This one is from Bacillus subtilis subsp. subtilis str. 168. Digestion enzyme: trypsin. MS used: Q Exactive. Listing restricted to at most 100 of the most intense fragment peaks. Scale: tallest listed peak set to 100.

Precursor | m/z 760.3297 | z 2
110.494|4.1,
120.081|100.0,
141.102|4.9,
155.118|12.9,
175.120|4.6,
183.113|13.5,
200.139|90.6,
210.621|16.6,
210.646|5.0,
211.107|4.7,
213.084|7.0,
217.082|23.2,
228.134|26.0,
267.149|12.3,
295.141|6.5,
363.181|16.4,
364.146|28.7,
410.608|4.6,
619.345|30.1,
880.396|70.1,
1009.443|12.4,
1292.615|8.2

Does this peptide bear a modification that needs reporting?
No, none to report.

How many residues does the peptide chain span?
Number of residues: 13.

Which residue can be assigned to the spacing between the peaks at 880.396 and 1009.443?
Difference 129.047, in line with glutamate (E) (residue mass 129.043).

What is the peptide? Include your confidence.
TDFFEPSAFDMGR
Confidence: high, 99%
Close rivals: none

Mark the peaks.
y1 at 175.120 | y3 at 363.181 | y8 at 880.396 | y9 at 1009.443 | b2 at 217.082 | b3 at 364.146 | imm. F at 120.081

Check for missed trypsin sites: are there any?
Missed cleavages: none.

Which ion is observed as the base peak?
That peak, m/z 120.081, is imm. F: the immonium ion of phenylalanine.